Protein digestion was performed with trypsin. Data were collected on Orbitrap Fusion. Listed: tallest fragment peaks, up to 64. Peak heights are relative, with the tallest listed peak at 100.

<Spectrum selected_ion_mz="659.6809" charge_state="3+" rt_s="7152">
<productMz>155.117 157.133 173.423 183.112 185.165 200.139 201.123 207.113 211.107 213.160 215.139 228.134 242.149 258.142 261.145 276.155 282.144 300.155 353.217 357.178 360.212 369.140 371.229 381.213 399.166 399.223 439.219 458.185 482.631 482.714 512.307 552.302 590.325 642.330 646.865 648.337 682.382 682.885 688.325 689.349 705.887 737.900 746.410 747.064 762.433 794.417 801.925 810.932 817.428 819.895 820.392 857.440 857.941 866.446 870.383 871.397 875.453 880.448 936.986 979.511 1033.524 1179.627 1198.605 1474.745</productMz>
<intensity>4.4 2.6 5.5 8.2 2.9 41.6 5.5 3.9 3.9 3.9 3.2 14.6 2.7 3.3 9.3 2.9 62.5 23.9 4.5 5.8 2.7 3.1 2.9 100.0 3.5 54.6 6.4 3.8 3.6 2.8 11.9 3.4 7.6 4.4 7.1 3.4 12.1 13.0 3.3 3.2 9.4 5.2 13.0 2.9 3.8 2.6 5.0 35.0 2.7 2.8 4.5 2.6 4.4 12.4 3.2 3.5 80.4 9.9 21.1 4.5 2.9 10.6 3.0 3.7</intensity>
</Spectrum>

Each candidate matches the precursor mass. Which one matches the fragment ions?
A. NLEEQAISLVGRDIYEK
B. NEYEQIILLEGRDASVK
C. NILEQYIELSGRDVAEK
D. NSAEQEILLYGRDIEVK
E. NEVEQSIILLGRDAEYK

A: NLEEQAISLVGRDIYEK.

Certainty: 0.99
Peak assignments:
200.139,a2
211.107,b2-NH3
228.134,b2
258.142,y2-H2O
276.155,y2
357.178,b3
439.219,y3
458.185,internal-EEQA
552.302,y4
590.325,y10²⁺
646.865,y11²⁺
682.382,y12²⁺
682.885,y12²⁺ M+1
737.900,y13-NH3²⁺
746.410,y13²⁺
801.925,y14-H2O²⁺
810.932,y14²⁺
866.446,y15-H2O²⁺
875.453,y15²⁺
880.448,y7
979.511,y8
1179.627,y10